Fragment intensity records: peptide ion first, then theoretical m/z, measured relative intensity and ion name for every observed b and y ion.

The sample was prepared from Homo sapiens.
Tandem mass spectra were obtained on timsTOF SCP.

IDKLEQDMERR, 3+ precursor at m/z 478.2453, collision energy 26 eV
mz=296.155 | h=37 | ion=y4++
mz=331.220 | h=39 | ion=y2+
mz=353.669 | h=36 | ion=y5++
mz=417.698 | h=54 | ion=y6++
mz=470.297 | h=21 | ion=b4+
mz=482.219 | h=61 | ion=y7++
mz=538.761 | h=72 | ion=y8++
mz=591.303 | h=15 | ion=y4+
mz=599.340 | h=48 | ion=b5+
mz=602.809 | h=91 | ion=y9++
mz=660.322 | h=100 | ion=y10++

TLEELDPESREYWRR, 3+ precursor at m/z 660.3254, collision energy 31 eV
mz=215.139 | h=32 | ion=b2+
mz=340.685 | h=38 | ion=y4++
mz=344.182 | h=44 | ion=b3+
mz=473.224 | h=12 | ion=b4+
mz=586.308 | h=29 | ion=b5+
mz=639.821 | h=100 | ion=y9++
mz=697.334 | h=91 | ion=y10++
mz=701.335 | h=64 | ion=b6+
mz=753.876 | h=41 | ion=y11++
mz=798.388 | h=33 | ion=b7+
mz=809.405 | h=33 | ion=y5+
mz=818.397 | h=37 | ion=y12++
mz=882.919 | h=33 | ion=y13++
mz=902.929 | h=48 | ion=b14++
mz=927.431 | h=23 | ion=b8+
mz=939.461 | h=32 | ion=y14++

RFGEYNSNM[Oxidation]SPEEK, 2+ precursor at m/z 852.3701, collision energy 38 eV
mz=490.241 | h=65 | ion=b4+
mz=502.251 | h=65 | ion=y4+
mz=736.318 | h=31 | ion=y6+
mz=767.347 | h=84 | ion=b6+
mz=850.361 | h=45 | ion=y7+
mz=854.379 | h=100 | ion=b7+
mz=937.393 | h=48 | ion=y8+
mz=1051.436 | h=89 | ion=y9+

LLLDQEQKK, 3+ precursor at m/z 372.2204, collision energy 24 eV
mz=227.175 | h=89 | ion=b2+
mz=275.208 | h=80 | ion=y2+
mz=330.687 | h=75 | ion=y5++
mz=388.201 | h=67 | ion=y6++
mz=403.266 | h=100 | ion=y3+
mz=444.743 | h=84 | ion=y7++
mz=501.285 | h=84 | ion=y8++
mz=660.367 | h=52 | ion=y5+
mz=775.394 | h=59 | ion=y6+
mz=888.479 | h=56 | ion=y7+

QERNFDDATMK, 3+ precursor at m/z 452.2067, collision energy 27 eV
mz=278.153 | h=100 | ion=y2+
mz=379.201 | h=37 | ion=y3+
mz=414.210 | h=43 | ion=b3+
mz=450.238 | h=42 | ion=y4+
mz=453.191 | h=62 | ion=b7++
mz=471.205 | h=59 | ion=y8++
mz=528.253 | h=38 | ion=b4+
mz=539.233 | h=66 | ion=b9++
mz=549.256 | h=29 | ion=y9++
mz=565.265 | h=60 | ion=y5+
mz=613.777 | h=74 | ion=y10++
mz=675.321 | h=31 | ion=b5+
mz=680.292 | h=66 | ion=y6+
mz=790.348 | h=33 | ion=b6+
mz=827.360 | h=35 | ion=y7+
mz=905.375 | h=20 | ion=b7+
mz=1077.460 | h=4 | ion=b9+

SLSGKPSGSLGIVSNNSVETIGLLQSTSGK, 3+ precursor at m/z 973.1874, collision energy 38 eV
mz=392.214 | h=45 | ion=y4+
mz=479.246 | h=72 | ion=y5+
mz=592.338 | h=100 | ion=b13++
mz=607.305 | h=44 | ion=y6+
mz=720.389 | h=84 | ion=y7+
mz=749.897 | h=67 | ion=b16++
mz=767.410 | h=63 | ion=y15++
mz=801.410 | h=40 | ion=b9+
mz=890.494 | h=58 | ion=y9+
mz=974.023 | h=58 | ion=y19++
mz=1314.198 | h=6 | ion=b27++

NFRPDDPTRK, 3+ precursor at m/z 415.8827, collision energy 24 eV
mz=251.161 | h=100 | ion=y4++
mz=308.674 | h=35 | ion=y5++
mz=404.262 | h=45 | ion=y3+
mz=414.714 | h=63 | ion=y7++
mz=492.765 | h=62 | ion=y8++
mz=501.314 | h=36 | ion=y4+
mz=566.299 | h=41 | ion=y9++
mz=616.341 | h=27 | ion=y5+
mz=630.299 | h=25 | ion=b5+
mz=731.368 | h=30 | ion=y6+
mz=745.326 | h=38 | ion=b6+
mz=828.421 | h=37 | ion=y7+
mz=842.379 | h=26 | ion=b7+

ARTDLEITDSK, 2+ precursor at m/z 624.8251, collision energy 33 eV
mz=228.146 | h=84 | ion=b2+
mz=349.172 | h=51 | ion=y3+
mz=444.220 | h=82 | ion=b4+
mz=450.219 | h=63 | ion=y4+
mz=557.304 | h=94 | ion=b5+
mz=686.347 | h=100 | ion=b6+
mz=799.431 | h=49 | ion=b7+
mz=805.430 | h=52 | ion=y7+
mz=900.479 | h=51 | ion=b8+
mz=1015.505 | h=38 | ion=b9+
mz=1102.537 | h=22 | ion=b10+

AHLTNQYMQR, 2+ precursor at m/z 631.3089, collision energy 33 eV
mz=303.178 | h=41 | ion=y2+
mz=322.187 | h=79 | ion=b3+
mz=423.235 | h=27 | ion=b4+
mz=434.218 | h=42 | ion=y3+
mz=537.278 | h=47 | ion=b5+
mz=597.281 | h=24 | ion=y4+
mz=665.337 | h=23 | ion=b6+
mz=725.340 | h=25 | ion=y5+
mz=839.383 | h=30 | ion=y6+
mz=940.431 | h=100 | ion=y7+
mz=959.440 | h=9 | ion=b8+
mz=1053.515 | h=24 | ion=y8+

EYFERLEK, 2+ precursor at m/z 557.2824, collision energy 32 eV
mz=440.182 | h=65 | ion=b3+
mz=545.341 | h=81 | ion=y4+
mz=674.383 | h=100 | ion=y5+
mz=821.452 | h=98 | ion=y6+
mz=838.409 | h=50 | ion=b6+
mz=967.452 | h=72 | ion=b7+
mz=984.515 | h=58 | ion=y7+

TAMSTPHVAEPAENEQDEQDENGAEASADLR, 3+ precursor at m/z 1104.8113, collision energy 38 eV
mz=403.230 | h=80 | ion=y3+
mz=474.267 | h=59 | ion=y4+
mz=561.299 | h=100 | ion=y5+
mz=561.766 | h=67 | ion=b11++
mz=632.336 | h=54 | ion=y6+
mz=761.379 | h=39 | ion=y7+
mz=889.437 | h=24 | ion=y9+
mz=969.413 | h=63 | ion=b18++
mz=1033.442 | h=94 | ion=b19++
mz=1570.671 | h=31 | ion=y29++

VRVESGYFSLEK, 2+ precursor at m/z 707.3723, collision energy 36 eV
mz=276.155 | h=71 | ion=y2+
mz=389.239 | h=79 | ion=y3+
mz=476.271 | h=62 | ion=y4+
mz=628.341 | h=35 | ion=b6+
mz=791.405 | h=36 | ion=b7+
mz=843.425 | h=37 | ion=y7+
mz=938.473 | h=72 | ion=b8+
mz=1025.505 | h=57 | ion=b9+
mz=1059.499 | h=82 | ion=y9+
mz=1138.589 | h=62 | ion=b10+
mz=1267.632 | h=100 | ion=b11+

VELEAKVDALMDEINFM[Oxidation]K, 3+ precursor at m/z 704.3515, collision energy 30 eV
mz=534.800 | h=68 | ion=b10++
mz=668.344 | h=100 | ion=y5+
mz=670.377 | h=18 | ion=b6+
mz=797.386 | h=46 | ion=y6+
mz=885.426 | h=75 | ion=y15++
mz=912.413 | h=59 | ion=y7+
mz=1043.454 | h=24 | ion=y8+
mz=1068.594 | h=13 | ion=b10+